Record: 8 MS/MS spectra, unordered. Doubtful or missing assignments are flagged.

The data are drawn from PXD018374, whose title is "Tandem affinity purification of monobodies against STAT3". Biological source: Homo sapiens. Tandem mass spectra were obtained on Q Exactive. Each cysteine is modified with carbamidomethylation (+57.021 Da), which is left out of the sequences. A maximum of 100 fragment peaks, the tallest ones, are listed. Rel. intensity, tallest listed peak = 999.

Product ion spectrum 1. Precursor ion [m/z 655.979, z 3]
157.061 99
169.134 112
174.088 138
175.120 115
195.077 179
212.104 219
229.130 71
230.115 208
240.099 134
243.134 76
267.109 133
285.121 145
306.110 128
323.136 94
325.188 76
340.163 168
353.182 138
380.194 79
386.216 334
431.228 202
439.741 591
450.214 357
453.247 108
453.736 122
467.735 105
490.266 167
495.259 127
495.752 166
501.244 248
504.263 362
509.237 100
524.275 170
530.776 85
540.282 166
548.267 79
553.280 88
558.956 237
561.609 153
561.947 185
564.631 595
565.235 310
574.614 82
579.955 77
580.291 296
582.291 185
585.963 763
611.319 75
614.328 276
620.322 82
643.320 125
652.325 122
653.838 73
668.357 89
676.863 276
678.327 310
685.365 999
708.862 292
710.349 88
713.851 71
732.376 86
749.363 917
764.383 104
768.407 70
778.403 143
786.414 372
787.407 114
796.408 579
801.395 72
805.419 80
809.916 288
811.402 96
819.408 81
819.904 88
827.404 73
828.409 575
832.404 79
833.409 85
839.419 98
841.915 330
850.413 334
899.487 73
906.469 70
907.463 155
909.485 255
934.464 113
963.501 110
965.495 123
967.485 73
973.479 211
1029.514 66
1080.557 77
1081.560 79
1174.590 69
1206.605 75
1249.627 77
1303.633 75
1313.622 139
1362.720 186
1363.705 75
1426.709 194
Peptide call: unassigned

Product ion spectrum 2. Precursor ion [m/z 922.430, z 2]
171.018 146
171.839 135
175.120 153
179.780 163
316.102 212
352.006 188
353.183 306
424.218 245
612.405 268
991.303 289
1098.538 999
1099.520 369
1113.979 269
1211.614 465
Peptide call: no reliable match

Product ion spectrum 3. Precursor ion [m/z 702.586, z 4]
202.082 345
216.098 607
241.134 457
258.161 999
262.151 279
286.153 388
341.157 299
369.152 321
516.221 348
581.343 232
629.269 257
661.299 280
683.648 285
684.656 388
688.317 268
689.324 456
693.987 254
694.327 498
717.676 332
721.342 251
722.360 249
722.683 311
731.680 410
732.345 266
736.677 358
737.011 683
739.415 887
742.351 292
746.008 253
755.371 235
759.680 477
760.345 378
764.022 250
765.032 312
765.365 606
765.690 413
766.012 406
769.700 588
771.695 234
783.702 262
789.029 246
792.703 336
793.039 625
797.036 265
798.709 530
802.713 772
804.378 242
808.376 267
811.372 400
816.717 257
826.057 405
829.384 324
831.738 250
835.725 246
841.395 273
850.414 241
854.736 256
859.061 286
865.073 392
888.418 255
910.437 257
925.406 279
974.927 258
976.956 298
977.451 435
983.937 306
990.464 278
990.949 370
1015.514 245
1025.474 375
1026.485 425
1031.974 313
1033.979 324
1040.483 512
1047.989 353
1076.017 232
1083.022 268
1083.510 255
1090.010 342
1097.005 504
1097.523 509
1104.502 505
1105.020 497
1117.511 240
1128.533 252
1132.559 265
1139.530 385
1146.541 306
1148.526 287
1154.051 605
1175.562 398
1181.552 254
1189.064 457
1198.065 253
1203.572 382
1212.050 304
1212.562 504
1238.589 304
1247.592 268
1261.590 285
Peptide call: no confident match

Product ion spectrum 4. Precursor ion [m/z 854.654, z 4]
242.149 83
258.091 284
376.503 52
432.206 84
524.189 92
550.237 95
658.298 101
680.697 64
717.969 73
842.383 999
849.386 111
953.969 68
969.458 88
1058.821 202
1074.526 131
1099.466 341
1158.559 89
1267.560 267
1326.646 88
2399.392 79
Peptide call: not identified

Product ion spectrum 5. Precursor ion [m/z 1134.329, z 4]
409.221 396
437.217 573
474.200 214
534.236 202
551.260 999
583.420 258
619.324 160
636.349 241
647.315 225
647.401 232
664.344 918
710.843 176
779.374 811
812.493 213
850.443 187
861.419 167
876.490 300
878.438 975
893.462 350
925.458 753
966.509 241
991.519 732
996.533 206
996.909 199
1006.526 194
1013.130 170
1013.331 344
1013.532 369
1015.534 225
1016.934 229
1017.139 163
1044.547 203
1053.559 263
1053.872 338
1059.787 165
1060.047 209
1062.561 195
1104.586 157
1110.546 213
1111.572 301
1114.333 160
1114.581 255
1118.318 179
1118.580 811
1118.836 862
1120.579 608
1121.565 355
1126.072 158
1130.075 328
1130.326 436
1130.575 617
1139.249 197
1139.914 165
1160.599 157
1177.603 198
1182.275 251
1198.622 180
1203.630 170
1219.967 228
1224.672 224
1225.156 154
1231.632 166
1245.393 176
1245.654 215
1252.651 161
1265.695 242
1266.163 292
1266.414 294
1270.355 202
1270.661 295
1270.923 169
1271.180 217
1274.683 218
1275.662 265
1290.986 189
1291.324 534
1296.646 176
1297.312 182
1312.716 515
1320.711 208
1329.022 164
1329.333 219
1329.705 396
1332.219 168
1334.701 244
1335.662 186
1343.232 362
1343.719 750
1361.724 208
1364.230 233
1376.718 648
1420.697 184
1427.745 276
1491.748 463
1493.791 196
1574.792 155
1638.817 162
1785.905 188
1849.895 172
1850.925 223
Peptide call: no peptide assigned

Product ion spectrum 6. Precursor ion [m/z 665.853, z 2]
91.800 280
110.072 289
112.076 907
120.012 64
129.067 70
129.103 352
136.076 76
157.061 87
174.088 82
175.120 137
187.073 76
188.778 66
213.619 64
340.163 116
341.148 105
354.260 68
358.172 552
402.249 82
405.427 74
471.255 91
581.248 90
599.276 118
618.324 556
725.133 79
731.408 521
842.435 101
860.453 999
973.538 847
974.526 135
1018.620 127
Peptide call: unassigned

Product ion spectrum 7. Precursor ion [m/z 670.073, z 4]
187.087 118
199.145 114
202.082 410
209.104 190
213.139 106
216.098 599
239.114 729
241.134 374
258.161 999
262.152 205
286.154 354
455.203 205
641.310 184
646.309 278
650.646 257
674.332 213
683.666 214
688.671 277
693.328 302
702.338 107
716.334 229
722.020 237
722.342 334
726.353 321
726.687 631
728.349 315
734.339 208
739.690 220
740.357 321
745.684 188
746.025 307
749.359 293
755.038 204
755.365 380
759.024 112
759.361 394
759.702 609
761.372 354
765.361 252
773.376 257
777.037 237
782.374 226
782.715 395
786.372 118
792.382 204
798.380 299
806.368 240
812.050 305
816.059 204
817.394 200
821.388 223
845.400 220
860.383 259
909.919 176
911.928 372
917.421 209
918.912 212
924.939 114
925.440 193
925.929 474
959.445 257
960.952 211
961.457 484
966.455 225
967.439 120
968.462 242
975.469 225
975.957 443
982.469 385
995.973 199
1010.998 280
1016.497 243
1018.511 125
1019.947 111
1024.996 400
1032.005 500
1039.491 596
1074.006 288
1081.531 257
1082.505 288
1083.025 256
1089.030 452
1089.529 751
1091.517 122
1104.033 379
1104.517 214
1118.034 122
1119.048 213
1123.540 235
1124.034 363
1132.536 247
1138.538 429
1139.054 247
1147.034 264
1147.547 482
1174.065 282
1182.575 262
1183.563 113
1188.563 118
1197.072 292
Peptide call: unidentified

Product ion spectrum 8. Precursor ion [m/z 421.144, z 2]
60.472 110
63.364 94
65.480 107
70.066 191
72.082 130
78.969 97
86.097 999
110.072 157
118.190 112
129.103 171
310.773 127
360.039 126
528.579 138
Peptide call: none found